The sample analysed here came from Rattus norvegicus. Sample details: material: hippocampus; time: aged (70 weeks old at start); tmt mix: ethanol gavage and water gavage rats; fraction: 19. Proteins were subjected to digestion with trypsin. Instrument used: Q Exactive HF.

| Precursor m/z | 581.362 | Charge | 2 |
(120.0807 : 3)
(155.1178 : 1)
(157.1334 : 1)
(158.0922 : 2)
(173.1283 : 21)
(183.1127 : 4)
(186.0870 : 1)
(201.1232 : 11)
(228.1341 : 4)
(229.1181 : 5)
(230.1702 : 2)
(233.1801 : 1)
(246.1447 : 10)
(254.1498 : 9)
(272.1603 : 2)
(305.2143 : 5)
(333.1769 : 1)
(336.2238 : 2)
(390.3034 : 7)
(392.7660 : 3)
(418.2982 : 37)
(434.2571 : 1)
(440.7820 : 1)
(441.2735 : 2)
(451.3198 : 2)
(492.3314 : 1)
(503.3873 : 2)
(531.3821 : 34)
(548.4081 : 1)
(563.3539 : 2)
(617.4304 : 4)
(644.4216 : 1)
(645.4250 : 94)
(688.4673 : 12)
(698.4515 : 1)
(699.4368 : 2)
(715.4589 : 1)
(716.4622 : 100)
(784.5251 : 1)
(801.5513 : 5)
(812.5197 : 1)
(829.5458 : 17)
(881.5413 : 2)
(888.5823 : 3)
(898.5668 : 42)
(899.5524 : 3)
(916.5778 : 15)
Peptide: (tmtpro)-LLNALSLN 0.99
Elemental formula: C46[13C]7H93N11[15N]2O15 | Calculated monoisotopic mass: 1160.7090 Da | Intensity explained: 94% | Organism: Rattus norvegicus | Cleavage: one end was not made by the enzyme | Order not shown by the fragments: L7-N8
Annotation: 716.4622 b4 | 645.4250 b3 | 898.5668 b6-H2O | 418.2982 b1 | 531.3821 b2 | 173.1283 int(LS-CO) | 829.5458 b5 | 916.5778 b6 | 688.4673 a4 | 201.1232 int(LS) | 246.1447 y2 | 254.1498 int(ALS-H2O) | 390.3034 a1 | 229.1181 y2-NH3 | 801.5513 a5 | 305.2143 intact tag | 183.1127 int(LS-H2O) | 617.4304 a3 | 228.1341 y2-H2O | 888.5823 a6 | 899.5524 b6-NH3 | 158.0922 int(NA-CO) | 699.4368 b4-NH3 | 503.3873 a2 | 272.1603 int(ALS) | 812.5197 b5-NH3 | 186.0870 int(NA) | 698.4515 b4-H2O | 333.1769 y3